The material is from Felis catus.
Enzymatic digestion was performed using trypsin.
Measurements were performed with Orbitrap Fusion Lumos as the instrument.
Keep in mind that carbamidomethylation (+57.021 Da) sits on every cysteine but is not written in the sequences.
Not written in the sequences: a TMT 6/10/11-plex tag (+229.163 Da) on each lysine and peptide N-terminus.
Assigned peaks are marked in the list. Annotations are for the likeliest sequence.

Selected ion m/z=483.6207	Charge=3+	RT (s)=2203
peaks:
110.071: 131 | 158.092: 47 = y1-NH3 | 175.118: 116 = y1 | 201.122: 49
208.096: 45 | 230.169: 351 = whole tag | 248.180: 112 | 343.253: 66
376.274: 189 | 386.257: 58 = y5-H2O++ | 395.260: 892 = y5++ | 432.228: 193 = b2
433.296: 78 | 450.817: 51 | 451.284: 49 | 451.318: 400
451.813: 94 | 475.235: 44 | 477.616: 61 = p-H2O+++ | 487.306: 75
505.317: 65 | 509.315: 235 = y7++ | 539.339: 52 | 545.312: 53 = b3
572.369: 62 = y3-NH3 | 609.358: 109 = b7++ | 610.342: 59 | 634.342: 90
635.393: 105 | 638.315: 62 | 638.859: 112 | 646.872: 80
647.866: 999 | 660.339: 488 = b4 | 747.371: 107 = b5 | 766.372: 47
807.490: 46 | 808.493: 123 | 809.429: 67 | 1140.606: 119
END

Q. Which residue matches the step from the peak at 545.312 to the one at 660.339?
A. Peak-to-peak difference 115.027; matches aspartate (D), residue mass 115.027.

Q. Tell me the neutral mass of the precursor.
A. Applying (m/z − 1.00728) × 3 yields 1447.840 Da.

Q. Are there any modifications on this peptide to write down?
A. No, none to report.

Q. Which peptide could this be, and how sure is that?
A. SDLDSLKGR (secure, 99%)

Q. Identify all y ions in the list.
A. y1, y5 and y7.

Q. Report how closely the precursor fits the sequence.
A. Calculated m/z 483.6206 implies an error of +0.2 ppm.

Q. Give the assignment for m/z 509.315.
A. m/z 509.315: y7++, the last 7 residues (LDSLKGR), charge 2+.

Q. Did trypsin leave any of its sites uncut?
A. The count is 1, after K7.